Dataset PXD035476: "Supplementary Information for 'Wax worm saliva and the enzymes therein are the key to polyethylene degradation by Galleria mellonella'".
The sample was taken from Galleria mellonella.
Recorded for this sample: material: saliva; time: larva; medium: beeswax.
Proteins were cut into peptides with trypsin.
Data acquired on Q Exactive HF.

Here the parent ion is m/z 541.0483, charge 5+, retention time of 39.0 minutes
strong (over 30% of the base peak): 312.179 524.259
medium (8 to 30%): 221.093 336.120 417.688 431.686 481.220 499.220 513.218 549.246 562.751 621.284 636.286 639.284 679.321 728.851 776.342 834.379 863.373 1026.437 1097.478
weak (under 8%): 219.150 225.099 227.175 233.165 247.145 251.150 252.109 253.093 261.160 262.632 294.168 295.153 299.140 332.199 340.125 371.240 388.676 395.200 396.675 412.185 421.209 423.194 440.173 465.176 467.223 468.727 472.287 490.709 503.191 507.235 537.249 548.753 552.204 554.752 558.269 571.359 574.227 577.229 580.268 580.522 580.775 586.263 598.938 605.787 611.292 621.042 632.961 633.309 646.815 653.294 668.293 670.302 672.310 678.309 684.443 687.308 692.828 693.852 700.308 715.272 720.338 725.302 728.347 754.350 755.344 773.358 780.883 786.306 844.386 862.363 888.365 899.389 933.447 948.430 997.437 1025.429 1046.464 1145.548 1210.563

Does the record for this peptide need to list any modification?
No reportable modification.

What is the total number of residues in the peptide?
23 residues.

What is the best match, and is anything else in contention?
GYYGDLHNMGHVFIAYSHDPDHR [0.99]

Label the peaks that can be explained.
312.18 [y2], 524.26 [y4], 262.63 [y4²⁺], 639.28 [y5], 776.34 [y6], 388.68 [y6²⁺], 863.37 [y7], 1026.44 [y8], 1097.48 [y9], 549.25 [y9²⁺], 1210.56 [y10], 605.79 [y10²⁺], 679.32 [y11²⁺], 728.85 [y12²⁺], 948.43 [y16²⁺], 678.31 [y17³⁺], 754.35 [y19³⁺], 773.36 [y20³⁺], 221.09 [b2], 294.17 [y2-H2O], 295.15 [y2-NH3], 507.24 [y4-NH3], 621.28 [y5-H2O], 720.34 [y12-NH3²⁺], 219.15 [internal VF-CO], 225.10 [internal SH], 233.17 [internal FI-CO], 247.15 [internal VF], 251.15 [internal LH], 252.11 [internal HN], 253.09 [internal HD], 261.16 [internal FI], 332.20 [internal FIA], 336.12 [internal YGD], 340.13 [internal SHD], 440.17 [internal HNMG], 465.18 [internal HDPD], 503.19 [internal YSHD]

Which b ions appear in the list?
b2.

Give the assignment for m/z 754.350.
That peak, m/z 754.350, is y19³⁺: the last 19 residues (DLHNMGHVFIAYSHDPDHR), charge 3+.

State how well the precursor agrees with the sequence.
Against the calculated m/z of 541.0458, the error is +4.6 ppm.

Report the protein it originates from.
tyrosinase (Q964D5), residues 359 to 381 (shared; other genes: 2).